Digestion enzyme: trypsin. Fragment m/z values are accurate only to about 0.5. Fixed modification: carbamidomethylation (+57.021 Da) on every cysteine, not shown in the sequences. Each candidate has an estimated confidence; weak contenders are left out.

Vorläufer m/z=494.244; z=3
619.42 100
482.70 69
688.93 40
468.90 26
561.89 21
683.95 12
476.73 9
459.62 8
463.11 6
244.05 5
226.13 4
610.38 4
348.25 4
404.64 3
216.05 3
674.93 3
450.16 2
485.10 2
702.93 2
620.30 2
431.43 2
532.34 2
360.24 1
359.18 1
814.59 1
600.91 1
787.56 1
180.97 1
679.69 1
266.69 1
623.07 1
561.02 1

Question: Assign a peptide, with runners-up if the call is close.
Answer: NEDWQLYTAGKR (0.99)

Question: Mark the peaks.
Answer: {"y5": 532.34, "y6++": 348.25, "y7++": 404.64, "y8++": 468.90, "y9++": 561.89, "y10++": 619.42, "y11++": 683.95, "b2": 244.05, "b3": 359.18, "y10-H2O++": 610.38, "y11-H2O++": 674.93, "b2-H2O": 226.13}

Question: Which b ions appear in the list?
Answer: b2 and b3.

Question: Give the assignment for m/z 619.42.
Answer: m/z 619.42 is labelled y10++, which refers to the last 10 residues (DWQLYTAGKR), charge 2+.